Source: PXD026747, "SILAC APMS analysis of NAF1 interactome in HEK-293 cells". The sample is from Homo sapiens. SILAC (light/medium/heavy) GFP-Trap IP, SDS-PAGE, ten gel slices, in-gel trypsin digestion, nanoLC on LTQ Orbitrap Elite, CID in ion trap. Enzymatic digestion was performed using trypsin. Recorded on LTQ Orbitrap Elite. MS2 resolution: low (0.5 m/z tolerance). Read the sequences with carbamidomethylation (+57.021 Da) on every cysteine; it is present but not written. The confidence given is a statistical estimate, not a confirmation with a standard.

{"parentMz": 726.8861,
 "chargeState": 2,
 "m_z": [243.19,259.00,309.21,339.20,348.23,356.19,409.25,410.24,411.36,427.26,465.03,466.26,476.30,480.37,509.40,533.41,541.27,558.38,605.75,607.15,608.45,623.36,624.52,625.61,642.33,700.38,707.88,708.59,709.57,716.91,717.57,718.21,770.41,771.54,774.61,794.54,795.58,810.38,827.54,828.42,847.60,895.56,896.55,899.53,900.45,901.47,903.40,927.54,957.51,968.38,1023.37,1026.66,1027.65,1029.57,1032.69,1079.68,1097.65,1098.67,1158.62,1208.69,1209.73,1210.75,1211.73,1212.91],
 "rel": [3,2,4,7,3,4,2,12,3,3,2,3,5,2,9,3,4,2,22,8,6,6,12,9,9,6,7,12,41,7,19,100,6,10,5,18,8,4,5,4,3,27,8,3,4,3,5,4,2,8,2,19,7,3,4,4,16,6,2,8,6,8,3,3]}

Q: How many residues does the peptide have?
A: The peptide is 14 residues long.

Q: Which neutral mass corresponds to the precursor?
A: Mass (neutral) 1451.758 Da, computed as (m/z − 1.00728) × 2.

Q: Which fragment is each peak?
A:
ion	m/z
y(3)	309.21
y(5)	509.40
y(6)	608.45
y(8)	794.54
y(9)	895.56
y(10)	1026.66
y(11)	1097.65
y(12)	1210.75
b(2)	243.19
b(3)	356.19
b(4)	427.26
b(5)	558.38
y(11)-H2O	1079.68
b(3)-NH3	339.20
b(4)-H2O	409.25
b(4)-NH3	410.24
b(5)-NH3	541.27
b(6)-NH3	642.33
b(9)-NH3	927.54
precursor-H2O++	718.21
b(4)-NH3 iso1	411.36
y(8) iso1	795.58
y(9) iso1	896.55
y(10) iso1	1027.65
y(11) iso1	1098.67
y(12) iso1	1211.73

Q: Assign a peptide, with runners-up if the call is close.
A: QNLAMTGEVSLTGK(+4.03) (0.99)

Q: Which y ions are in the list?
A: y3, y5, y6, y8, y9, y10, y11 and y12.

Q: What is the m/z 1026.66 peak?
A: The peak at m/z 1026.66 comes from y(10), that is, the last 10 residues (MTGEVSLTGK), charge 1+.

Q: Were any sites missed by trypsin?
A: No missed cleavages.